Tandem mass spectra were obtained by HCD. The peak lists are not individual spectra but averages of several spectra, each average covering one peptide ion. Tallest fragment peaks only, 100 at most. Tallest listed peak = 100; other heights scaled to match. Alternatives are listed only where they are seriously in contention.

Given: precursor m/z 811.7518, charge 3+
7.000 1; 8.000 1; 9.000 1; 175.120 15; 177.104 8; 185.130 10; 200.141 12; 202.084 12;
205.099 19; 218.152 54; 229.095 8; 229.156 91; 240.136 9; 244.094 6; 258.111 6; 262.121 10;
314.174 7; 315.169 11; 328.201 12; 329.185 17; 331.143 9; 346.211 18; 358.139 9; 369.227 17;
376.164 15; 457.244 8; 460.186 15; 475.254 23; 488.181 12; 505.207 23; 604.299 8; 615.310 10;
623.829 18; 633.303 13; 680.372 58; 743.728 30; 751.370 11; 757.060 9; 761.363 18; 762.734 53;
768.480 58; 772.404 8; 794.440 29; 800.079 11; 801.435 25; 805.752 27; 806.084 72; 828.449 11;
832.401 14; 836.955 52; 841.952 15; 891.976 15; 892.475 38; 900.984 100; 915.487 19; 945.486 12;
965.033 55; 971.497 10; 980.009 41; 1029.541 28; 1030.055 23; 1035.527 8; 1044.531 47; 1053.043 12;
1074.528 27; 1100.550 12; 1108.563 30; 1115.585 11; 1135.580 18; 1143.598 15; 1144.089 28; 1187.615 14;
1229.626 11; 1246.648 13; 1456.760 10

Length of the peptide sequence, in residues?
21 amino acid residues.

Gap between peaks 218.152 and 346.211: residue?
Measured gap 128.059 versus residue mass 128.059: a match to glutamine (Q).

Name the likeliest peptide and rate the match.
FGGNEKQALELPRELFEEQAK (secure)

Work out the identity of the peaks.
177.104  a2
185.130  int. AL
200.141  y2-H2O
205.099  b2
218.152  y2
229.095  int. GGN
244.094  int. NE
258.111  int. EQ
262.121  b3
314.174  int. ALE
328.201  y3-H2O
329.185  y3-NH3
346.211  y3
358.139  int. GGNE
376.164  b4
457.244  y4-H2O
475.254  y4
488.181  b5-NH3
505.207  b5
604.299  y5
623.829  y10 2+
633.303  b6
680.372  y11 2+
743.728  y19 3+
751.370  y6
761.363  b7
762.734  y20 3+
772.404  int. PRELFE
801.435  y13 2+
805.752  parent-H2O 3+
806.084  parent-NH3 3+
828.449  y14-NH3 2+
832.401  b8
836.955  y14 2+
841.952  b15 2+
891.976  y15-H2O 2+
892.475  y15-NH3 2+
900.984  y15 2+
915.487  b16 2+
945.486  b9
965.033  y16 2+
971.497  b17-NH3 2+
980.009  b17 2+
1035.527  b18-H2O 2+
1044.531  b18 2+
1074.528  b10
1108.563  b19 2+
1143.598  y20 2+
1144.089  b20 2+
1187.615  b11
1229.626  y10-NH3
1246.648  y10